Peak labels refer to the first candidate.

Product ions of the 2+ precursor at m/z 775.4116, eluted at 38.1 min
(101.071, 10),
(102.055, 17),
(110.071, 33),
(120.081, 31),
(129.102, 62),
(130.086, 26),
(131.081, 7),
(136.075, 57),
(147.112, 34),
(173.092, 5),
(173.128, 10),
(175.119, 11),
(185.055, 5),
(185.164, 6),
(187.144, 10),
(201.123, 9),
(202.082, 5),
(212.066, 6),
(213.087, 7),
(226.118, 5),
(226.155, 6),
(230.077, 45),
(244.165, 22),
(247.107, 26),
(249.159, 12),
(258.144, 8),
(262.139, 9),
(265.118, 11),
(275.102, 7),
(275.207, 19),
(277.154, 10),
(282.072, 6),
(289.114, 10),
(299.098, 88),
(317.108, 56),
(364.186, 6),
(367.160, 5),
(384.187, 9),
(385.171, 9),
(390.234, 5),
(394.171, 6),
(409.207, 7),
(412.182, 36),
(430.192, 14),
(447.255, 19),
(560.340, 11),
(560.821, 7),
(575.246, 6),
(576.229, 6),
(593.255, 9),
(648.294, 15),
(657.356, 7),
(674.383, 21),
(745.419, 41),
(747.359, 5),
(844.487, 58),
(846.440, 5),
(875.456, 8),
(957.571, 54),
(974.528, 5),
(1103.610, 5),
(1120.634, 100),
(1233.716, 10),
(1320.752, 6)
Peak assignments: 129.102 -> y1-H2O+; 130.086 -> y1-NH3+; 136.075 -> immonium Y; 147.112 -> y1+; 173.128 -> internal SI-CO; 201.123 -> internal SI; 202.082 -> a2+; 212.066 -> b2-H2O+; 230.077 -> b2+; 249.159 -> internal IY-CO; 275.207 -> y2+; 277.154 -> internal IY; 289.114 -> a3+; 299.098 -> b3-H2O+; 317.108 -> b3+; 364.186 -> internal SIY; 390.234 -> y3+; 412.182 -> b4-H2O+; 430.192 -> b4+; 447.255 -> y4+; 560.340 -> y5+; 560.821 -> y10++; 575.246 -> b5-H2O+; 576.229 -> b5-NH3+; 593.255 -> b5+; 657.356 -> y6-NH3+; 674.383 -> y6+; 745.419 -> y7+; 844.487 -> y8+; 957.571 -> y9+; 1103.610 -> y10-NH3+; 1120.634 -> y10+; 1233.716 -> y11+; 1320.752 -> y12+
Assignment: DNSIYIVANIGDKK
Match confidence: 99%
Modified residues: none; Chemical formula: C68H112N18O23; Monoisotopic mass: 1548.8148 Da; Error: -3.9 ppm; Intensity explained: 73%; Backbone bonds with an ion: 12 of 13; Neutral mass: 1548.809 Da; Residues the ladder does not order: D1-N2

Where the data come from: Peptides were generated by digestion with trypsin. Tandem mass spectra were obtained on Q Exactive HF-X.